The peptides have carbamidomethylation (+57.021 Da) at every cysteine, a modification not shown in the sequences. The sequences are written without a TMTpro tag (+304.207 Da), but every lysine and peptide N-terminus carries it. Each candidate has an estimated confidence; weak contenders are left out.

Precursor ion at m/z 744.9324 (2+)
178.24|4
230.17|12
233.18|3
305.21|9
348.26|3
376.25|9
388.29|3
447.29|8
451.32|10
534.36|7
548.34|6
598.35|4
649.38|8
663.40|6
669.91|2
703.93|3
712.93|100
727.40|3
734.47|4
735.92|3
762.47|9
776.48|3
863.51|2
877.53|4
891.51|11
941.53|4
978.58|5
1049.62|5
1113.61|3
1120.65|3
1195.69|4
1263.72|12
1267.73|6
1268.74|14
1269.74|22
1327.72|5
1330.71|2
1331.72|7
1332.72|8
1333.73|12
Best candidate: AATTIEM[+15.9949]K - very high
Mods: oxidation on M7; Monoisotopic mass: 1487.8515 Da; Precursor mass error: -0.8 ppm; Protein's organism: Homo sapiens; Observed mass: 1487.850 Da; Order taken from the database: none
Interpreted peaks:
451.32 y1
598.35 y2
727.40 y3
941.53 y5
1113.61 y7
376.25 b1
447.29 b2
548.34 b3
649.38 b4
762.47 b5
891.51 b6
534.36 y2-CH4SO
663.40 y3-CH4SO
776.48 y4-CH4SO
877.53 y5-CH4SO
978.58 y6-CH4SO
1049.62 y7-CH4SO
348.26 a1
734.47 a5
863.51 a6
712.93 parent-CH4SO²⁺
735.92 parent-H2O²⁺
305.21 cleaved tag

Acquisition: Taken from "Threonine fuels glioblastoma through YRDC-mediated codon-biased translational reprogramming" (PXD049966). Taxonomy: Homo sapiens. Proteins were proteolysed with trypsin. Fragmentation by HCD; spectra measured on Orbitrap Fusion Lumos.